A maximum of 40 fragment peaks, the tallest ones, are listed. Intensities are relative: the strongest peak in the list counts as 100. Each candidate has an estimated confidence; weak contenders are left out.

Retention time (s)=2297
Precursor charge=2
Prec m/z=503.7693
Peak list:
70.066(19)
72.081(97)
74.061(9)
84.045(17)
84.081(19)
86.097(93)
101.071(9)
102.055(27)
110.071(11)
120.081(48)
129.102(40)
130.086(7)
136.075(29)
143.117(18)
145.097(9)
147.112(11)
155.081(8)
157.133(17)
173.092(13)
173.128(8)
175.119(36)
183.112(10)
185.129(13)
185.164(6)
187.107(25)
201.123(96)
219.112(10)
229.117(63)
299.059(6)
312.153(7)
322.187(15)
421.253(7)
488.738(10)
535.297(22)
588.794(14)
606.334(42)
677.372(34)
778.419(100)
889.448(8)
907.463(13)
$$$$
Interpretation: VETAANVFR (prob. 0.99)
Elemental formula: C44H71N13O14 | Calculated monoisotopic mass: 1005.5243 Da | Error: -0.3 ppm | Matched intensity: 64% | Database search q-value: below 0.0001 | Organism: Nasonia vitripennis | Measured neutral mass: 1005.524 Da | Order not shown by the fragments: none
Fragment ions:
y(1): 175.119
y(2): 322.187
y(3): 421.253
y(4): 535.297
y(5): 606.334
y(6): 677.372
y(7): 778.419
y(8): 907.463
b(2): 229.117
y(8)-H2O: 889.448
b(3)-H2O: 312.153
a(2): 201.123
internal TA-CO: 145.097
internal TA-H2O: 155.081
internal TA: 173.092
imm. V: 72.081
imm. T: 74.061
imm. E-H2O: 84.045
imm. E: 102.055
imm. F: 120.081

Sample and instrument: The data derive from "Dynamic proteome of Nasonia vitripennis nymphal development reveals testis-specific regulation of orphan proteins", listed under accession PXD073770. Species sampled: Nasonia vitripennis. The protein sample was treated with trypsin for digestion. The mass spectrometer was Q Exactive HF.